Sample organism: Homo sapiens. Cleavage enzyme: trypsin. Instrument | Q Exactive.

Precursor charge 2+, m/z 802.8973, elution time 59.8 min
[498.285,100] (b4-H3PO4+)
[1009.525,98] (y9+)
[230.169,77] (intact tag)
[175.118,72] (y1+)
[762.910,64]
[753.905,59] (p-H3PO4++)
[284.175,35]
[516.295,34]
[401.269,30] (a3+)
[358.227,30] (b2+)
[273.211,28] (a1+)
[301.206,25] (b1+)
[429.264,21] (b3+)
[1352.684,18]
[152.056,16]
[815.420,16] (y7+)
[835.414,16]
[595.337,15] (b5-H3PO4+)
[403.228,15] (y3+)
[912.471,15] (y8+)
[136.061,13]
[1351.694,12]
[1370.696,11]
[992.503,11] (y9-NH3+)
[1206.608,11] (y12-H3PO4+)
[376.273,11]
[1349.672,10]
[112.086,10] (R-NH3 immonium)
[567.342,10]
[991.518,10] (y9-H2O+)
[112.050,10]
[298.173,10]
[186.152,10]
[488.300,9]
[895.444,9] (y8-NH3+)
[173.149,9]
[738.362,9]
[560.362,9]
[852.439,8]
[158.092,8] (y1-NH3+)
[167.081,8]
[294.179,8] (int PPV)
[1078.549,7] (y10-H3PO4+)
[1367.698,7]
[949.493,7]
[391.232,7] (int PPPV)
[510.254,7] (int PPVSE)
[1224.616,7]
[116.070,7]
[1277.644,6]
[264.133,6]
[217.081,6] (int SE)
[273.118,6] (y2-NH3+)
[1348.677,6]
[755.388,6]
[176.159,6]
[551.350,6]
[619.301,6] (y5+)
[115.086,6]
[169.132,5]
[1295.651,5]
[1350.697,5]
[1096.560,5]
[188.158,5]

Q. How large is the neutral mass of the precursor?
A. (m/z − 1.00728) × 2 = 1603.780 Da.

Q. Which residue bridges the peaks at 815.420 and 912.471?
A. The difference is 97.051, which corresponds to proline (P), residue mass 97.053.

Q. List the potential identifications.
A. [+229.1629]-AGAS[+79.9663]PPPVSELDR
Conf.: very strong, 99%